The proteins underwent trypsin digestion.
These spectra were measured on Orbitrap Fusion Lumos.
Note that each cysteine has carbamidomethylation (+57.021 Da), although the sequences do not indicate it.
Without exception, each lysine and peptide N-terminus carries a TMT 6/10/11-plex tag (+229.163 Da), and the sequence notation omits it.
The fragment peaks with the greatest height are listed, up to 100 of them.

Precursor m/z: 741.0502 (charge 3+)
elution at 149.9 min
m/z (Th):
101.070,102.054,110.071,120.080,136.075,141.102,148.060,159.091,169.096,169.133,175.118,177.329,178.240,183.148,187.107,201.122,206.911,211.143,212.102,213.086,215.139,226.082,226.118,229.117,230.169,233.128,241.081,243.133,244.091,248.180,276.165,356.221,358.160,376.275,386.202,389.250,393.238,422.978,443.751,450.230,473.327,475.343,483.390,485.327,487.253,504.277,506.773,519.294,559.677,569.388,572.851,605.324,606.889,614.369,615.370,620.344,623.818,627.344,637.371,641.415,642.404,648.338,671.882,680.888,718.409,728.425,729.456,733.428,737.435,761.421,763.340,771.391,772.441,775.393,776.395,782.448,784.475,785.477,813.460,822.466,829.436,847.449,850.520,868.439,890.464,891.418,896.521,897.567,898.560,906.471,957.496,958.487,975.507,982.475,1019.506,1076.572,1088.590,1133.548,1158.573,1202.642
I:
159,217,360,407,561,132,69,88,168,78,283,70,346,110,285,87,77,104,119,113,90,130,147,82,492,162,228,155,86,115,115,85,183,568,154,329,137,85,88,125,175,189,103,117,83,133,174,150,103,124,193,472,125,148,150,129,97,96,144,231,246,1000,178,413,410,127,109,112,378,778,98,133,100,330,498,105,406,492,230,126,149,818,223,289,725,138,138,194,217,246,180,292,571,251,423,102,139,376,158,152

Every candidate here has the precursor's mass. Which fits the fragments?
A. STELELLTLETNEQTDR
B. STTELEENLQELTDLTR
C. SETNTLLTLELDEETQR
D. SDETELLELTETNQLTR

Answer: B
How many b and y ions does each candidate match? 1 for A, 16 for B, 1 for C and 3 for D.

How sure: 0.99
Fragment matches:
101.070: imm Q
102.054: imm E
175.118: y1
230.169: cleaved tag
276.165: y2
389.250: y3
487.253: y4-NH3
504.277: y4
519.294: b3
605.324: y5
620.344: a4
648.338: b4
718.409: y6
733.428: a5
761.421: b5
829.436: y7-H2O
847.449: y7
890.464: b6
957.496: y8-H2O
958.487: y8-NH3
975.507: y8
1019.506: b7
1088.590: y9
1133.548: b8
1202.642: y10